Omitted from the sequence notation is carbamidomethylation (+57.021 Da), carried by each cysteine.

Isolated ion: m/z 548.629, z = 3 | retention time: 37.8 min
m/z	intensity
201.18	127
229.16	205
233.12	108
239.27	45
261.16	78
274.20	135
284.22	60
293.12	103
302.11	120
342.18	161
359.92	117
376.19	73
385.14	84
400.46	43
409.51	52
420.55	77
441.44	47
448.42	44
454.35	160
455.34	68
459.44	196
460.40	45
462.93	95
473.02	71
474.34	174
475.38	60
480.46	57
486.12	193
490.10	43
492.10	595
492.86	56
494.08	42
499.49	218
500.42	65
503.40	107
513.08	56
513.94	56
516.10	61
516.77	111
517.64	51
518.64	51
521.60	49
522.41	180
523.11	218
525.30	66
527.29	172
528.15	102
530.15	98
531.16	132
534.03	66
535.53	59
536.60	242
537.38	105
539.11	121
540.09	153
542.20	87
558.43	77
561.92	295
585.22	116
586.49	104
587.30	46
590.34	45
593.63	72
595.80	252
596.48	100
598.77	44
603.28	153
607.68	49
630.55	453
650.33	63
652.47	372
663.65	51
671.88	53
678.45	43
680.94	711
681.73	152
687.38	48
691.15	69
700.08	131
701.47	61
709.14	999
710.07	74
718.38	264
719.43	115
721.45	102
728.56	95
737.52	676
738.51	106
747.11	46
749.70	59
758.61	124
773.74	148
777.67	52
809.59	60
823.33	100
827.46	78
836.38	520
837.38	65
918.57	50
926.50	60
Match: GLLTHGFTVDENGRK - secure
Modified residues: none
Molecular formula: C71H114N22O23
Monoisotopic mass: 1642.8427 Da
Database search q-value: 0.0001
Order not fixed by the main ion series: G1-L2, G6-F7, N12-K15
Peak labels:
b3: 284.22
b4: 385.14
y4: 474.34
y4 isotope: 475.38
y13+++: 492.10
b5: 522.41
y10++: 561.92
y5: 603.28
y11++: 630.55
y12++: 680.94
y6: 718.38
y6 isotope: 719.43
y13++: 737.52
b8: 827.46
y8: 918.57
b9: 926.50

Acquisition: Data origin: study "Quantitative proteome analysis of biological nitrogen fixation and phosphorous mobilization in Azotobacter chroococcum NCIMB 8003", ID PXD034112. Label-free quantitative proteomics of the free-living diazotroph Azotobacter chroococcum grown under nitrogen-fixing (diazotrophic) and/or phosphorus-mobilizing conditions. Cells were sampled at matched growth and consumption rates to compare proteome changes between conditions. The dataset was later reanalysed to test how statistical methods affect functional enrichment. Proteolysis: trypsin. MS/MS on Orbitrap Fusion, fragmentation by CID. Fragment tolerance: 0.5 m/z.